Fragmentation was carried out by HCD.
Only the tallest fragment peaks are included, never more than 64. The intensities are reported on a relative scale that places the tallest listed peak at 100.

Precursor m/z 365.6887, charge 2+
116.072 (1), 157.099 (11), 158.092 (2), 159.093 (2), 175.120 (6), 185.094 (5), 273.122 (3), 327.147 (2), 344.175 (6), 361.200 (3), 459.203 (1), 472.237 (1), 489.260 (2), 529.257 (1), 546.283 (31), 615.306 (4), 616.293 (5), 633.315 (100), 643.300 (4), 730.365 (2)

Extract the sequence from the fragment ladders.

A neutral mass of 729.363 Da follows from the precursor at m/z 365.6887 with charge 2+.

Take water plus a proton (19.018) as the start and read the y series from the C-terminus:
y1 175.120: +156.102 = R
y2 361.200: +186.080 = W
y3 489.260: +128.060 = Q
y4 546.283: +57.023 = G
y5 633.315: +87.032 = S
MH+ - last y ion: 97.06 = P

The match is PSGQWR (calculated mass 729.356 Da).

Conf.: confident
Annotation: a2 157.10; y1-NH3 158.09; imm(W) 159.09; y1 175.12; b2 185.09; int(SGQ) 273.12; y2-NH3 344.18; y2 361.20; int(SGQW) 459.20; y3-NH3 472.24; y3 489.26; y4-NH3 529.26; y4 546.28; y5-H2O 615.31; y5-NH3 616.29; y5 633.32; parent 730.37